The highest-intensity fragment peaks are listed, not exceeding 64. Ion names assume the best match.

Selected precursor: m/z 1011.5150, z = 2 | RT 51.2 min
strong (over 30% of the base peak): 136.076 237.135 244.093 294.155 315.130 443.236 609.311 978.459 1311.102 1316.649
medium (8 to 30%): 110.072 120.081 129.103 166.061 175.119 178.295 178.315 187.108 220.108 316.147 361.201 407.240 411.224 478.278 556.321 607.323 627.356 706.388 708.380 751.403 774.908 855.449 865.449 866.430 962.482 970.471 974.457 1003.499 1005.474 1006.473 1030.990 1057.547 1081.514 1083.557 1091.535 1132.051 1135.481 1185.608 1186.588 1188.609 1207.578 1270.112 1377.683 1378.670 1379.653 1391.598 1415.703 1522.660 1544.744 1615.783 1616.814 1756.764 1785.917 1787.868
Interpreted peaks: 175.119 (y1 +R), 443.236 (y4 +PGN), 556.321 (y5 +L), 627.356 (y6 +A), 1057.547 (y10), 1185.608 (y11 +Q), 1316.649 (y12 +M), 1415.703 (y13 +V), 1544.744 (y14 +E), 1615.783 (y15 +A), 1785.917 (y17 +GL), 237.135 (b2 +VH), 294.155 (b3 +G), 407.240 (b4 +L), 478.278 (b5 +A), 607.323 (b6 +E), 706.388 (b7 +V), 1005.474 (b10-NH3), 1377.683 (b13-H2O), 315.130 (internal QGE), 110.072 (immonium H), 1006.473 (b10-NH3 13C)
ID: VHGLAEVMQGEMIALPGNR, probability 0.99
Modified residues: none
Formula: C86H144N26O26S2
Explained intensity: 40%

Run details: Protease: trypsin. Instrument: Orbitrap Fusion Lumos, HCD.